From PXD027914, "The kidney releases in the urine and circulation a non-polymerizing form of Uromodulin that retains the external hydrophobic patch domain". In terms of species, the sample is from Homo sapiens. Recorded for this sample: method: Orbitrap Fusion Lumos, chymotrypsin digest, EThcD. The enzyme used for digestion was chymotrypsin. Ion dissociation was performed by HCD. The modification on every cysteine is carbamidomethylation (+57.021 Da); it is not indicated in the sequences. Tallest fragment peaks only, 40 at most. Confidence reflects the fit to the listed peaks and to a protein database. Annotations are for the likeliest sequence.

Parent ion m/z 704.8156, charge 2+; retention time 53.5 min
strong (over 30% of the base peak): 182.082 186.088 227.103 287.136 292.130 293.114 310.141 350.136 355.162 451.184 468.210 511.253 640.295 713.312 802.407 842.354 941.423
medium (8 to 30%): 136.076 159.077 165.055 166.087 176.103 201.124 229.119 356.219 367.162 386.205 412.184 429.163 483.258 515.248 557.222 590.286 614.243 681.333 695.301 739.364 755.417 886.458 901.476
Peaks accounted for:
| m/z | ion |
|---|---|
| 182.082 | y(1) +Y |
| 310.141 | y(2) +Q |
| 367.162 | y(3) +G |
| 468.210 | y(4) +T |
| 429.163 | b(4) |
| 557.222 | b(5) +Q |
| 614.243 | b(6) +G |
| 713.312 | b(7) +V |
| 842.354 | b(8) +E |
| 941.423 | b(9) +V |
| 292.130 | y(2)-H2O |
| 293.114 | y(2)-NH3 |
| 350.136 | y(3)-NH3 |
| 451.184 | y(4)-NH3 |
| 695.301 | b(7)-H2O |
| 159.077 | internal TG |
| 186.088 | internal QG |
| 201.124 | internal VT |
| 227.103 | internal PE |
| 229.119 | internal VE |
| 287.136 | internal TGQ |
| 355.162 | internal PEQ |
| 386.205 | internal VTGQ |
| 412.184 | internal PEQG |
| 511.253 | internal PEQGV |
| 640.295 | internal PEQGVE |
| 136.076 | Imm-Y |
Assignment: SDPEQGVEVTGQY, 99%
Modifications: none
Formula: C59H89N15O25
Calculated mass: 1407.6154 Da
Error: +0.9 ppm
Cleavages seen: 9 of 12
Protein's organism: Homo sapiens
Precursor neutral mass: 1407.617 Da
Order not shown by the fragments: S1-E4